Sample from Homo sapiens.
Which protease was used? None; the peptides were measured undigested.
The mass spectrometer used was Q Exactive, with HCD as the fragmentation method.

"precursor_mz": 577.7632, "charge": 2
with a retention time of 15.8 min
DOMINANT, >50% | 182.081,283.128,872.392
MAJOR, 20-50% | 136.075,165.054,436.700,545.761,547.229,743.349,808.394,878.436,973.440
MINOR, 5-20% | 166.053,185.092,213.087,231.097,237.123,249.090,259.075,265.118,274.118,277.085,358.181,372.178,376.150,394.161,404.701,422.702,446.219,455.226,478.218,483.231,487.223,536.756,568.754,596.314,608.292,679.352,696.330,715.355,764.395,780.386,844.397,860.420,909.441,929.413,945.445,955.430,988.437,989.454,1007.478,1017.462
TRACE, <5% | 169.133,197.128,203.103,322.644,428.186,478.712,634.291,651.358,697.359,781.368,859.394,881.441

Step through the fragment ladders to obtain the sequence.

A neutral mass of 1153.512 Da follows from the precursor at m/z 577.7632 with charge 2+.

y ions in order from the C-terminus, measured from water plus a proton (19.018):
y1 182.081: +163.063 = Y
y2 283.128: +101.047 = T
y 608.292: +325.164 = an unresolved gap
y 764.395: +156.103 = R
y 878.436: +114.041 = N
y 1007.478: +129.042 = E
Between the last y ion and the whole peptide (MH+): 147.04 = M(+15.99)

b ladder, read from the N-terminal end, beginning with a proton (1.007):
b2 277.085: +276.078 = tentatively E + M(+15.99), order unknown
b4 547.229: +270.144 = tentatively N + R, order unknown
b6 743.349: +196.120 = tentatively P + V, order unknown
b7 872.392: +129.043 = E
b8 973.440: +101.048 = T
Final b -> MH+ less water: 163.07 = Y

Combined: M[Oxidation]ENR<196.120>ETY. These steps give only the mass of each gap.

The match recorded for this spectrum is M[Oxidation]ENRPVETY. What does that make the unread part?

196.120 Da is PV, whose residues add up to 196.121.
The peptide's calculated mass is 1153.507 Da.

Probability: 99%
Labelled peaks: 136.08 Y immonium | 169.13 int PV-28 | 182.08 y1 | 197.13 int PV | 203.10 int ET-28 | 213.09 b2-64 | 231.10 int ET | 249.09 a2 | 259.08 b2-18 | 265.12 y2-18 | 274.12 b4(2+) | 277.09 b2 | 283.13 y2 | 322.64 b5(2+) | 372.18 b6(2+) | 394.16 y3-18 | 428.19 b7-17(2+) | 436.70 b7(2+) | 478.22 b8-18(2+) | 478.71 b8-17(2+) | 483.23 b4-64 | 487.22 b8(2+) | 545.76 precursor-64(2+) | 547.23 b4 | 568.75 precursor-18(2+) | 608.29 y5 | 679.35 b6-64 | 715.36 a6 | 743.35 b6 | 764.40 y6 | 808.39 b7-64 | 844.40 a7 | 860.42 y7-18 | 872.39 b7 | 878.44 y7 | 909.44 b8-64 | 945.45 a8 | 955.43 b8-18 | 973.44 b8 | 1007.48 y8